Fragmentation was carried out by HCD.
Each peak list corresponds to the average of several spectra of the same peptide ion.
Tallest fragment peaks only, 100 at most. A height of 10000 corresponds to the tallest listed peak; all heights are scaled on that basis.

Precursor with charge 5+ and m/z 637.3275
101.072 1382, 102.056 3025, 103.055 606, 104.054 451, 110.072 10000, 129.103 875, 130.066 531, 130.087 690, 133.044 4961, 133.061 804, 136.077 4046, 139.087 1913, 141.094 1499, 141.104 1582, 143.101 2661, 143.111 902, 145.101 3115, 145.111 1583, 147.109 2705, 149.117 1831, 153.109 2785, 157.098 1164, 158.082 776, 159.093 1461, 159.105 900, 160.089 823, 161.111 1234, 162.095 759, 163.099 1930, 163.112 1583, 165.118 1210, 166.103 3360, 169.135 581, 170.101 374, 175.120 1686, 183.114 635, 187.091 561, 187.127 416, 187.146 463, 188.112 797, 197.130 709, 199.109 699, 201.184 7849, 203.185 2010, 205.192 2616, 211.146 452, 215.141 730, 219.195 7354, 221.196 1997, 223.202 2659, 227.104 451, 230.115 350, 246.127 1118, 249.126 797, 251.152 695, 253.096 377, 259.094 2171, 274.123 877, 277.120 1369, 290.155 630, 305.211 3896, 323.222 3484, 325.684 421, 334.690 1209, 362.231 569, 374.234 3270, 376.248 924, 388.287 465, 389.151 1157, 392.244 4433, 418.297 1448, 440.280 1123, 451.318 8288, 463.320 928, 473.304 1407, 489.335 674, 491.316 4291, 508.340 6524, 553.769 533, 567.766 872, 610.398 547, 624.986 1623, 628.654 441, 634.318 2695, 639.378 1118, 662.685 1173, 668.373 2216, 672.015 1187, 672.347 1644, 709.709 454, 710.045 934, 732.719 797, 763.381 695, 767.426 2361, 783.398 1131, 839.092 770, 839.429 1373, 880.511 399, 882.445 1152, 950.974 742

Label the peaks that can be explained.
451.318 = y_1 | 508.340 = y_2 | 668.373 = y_3 | 334.690 = y_3 2+ | 783.398 = y_4 | 392.244 = b_1 | 491.316 = b_2 | 767.426 = b_4 | 880.511 = b_5 | 882.445 = b_12 2+ | 950.974 = b_13 2+ | 634.318 = b_13 3+ | 672.015 = b_14 3+ | 709.709 = b_15 3+ | 839.092 = b_18 3+ | 473.304 = b_2-H2O | 463.320 = a_2 | 389.151 = int. C(+57.02)LD | 101.072 = immonium Q | 102.056 = immonium E | 110.072 = immonium H | 133.044 = immonium C(cam) | 305.211 = cleaved tag | 672.347 = b_14 3+ isotope | 710.045 = b_15 3+ isotope | 839.429 = b_18 3+ isotope

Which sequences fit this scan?
(+304.21)-SVFELTQQHHHDHLIC(+57.02)LDC(+57.02)GK(+304.21)
Est. probability: 99%

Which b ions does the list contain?
b1, b2, b4, b5, b12, b13, b14, b15 and b18.

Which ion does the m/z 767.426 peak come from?
The signal at m/z 767.426 is annotated b_4: the first 4 residues (SVFE), charge 1+.